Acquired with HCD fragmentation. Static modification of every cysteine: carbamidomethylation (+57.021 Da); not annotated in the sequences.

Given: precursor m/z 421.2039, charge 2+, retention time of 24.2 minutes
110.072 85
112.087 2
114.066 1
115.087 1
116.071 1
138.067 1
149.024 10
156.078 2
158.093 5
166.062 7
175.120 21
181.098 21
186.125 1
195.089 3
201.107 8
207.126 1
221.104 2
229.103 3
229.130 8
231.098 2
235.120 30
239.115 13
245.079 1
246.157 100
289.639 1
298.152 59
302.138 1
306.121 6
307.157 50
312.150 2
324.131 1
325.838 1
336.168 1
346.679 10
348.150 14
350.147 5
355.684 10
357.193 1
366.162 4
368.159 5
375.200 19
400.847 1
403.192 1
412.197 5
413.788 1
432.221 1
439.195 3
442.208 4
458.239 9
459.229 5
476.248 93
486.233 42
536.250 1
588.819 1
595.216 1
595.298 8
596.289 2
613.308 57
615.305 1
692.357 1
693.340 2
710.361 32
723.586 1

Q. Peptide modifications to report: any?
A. No, none to report.

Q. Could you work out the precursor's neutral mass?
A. The neutral mass is 840.393 Da, from (m/z − 1.00728) × 2.

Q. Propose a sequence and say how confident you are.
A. MPHTEAR
P(correct): 0.99

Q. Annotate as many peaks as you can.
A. 110.072 [immonium H] | 112.087 [immonium R-NH3] | 158.093 [y1-NH3+] | 175.120 [y1+] | 201.107 [a2+] | 207.126 [internal PH-CO] | 221.104 [internal HT-H2O] | 229.103 [b2+] | 229.130 [y2-NH3+] | 231.098 [internal TE] | 235.120 [internal PH] | 239.115 [internal HT] | 246.157 [y2+] | 298.152 [y5-H2O++] | 302.138 [internal TEA] | 307.157 [y5++] | 336.168 [internal PHT] | 346.679 [y6-H2O++] | 348.150 [b3-H2O+] | 350.147 [internal HTE-H2O] | 355.684 [y6++] | 357.193 [y3-H2O+] | 366.162 [b3+] | 368.159 [internal HTE] | 375.200 [y3+] | 412.197 [prec-H2O++] | 439.195 [internal HTEA] | 458.239 [y4-H2O+] | 476.248 [y4+] | 536.250 [internal PHTEA] | 595.298 [y5-H2O+] | 613.308 [y5+] | 692.357 [y6-H2O+] | 693.340 [y6-NH3+] | 710.361 [y6+]

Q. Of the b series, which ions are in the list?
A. b2 and b3.

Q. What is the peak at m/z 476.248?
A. The peak at m/z 476.248 is y4+: the last 4 residues (TEAR), charge 1+.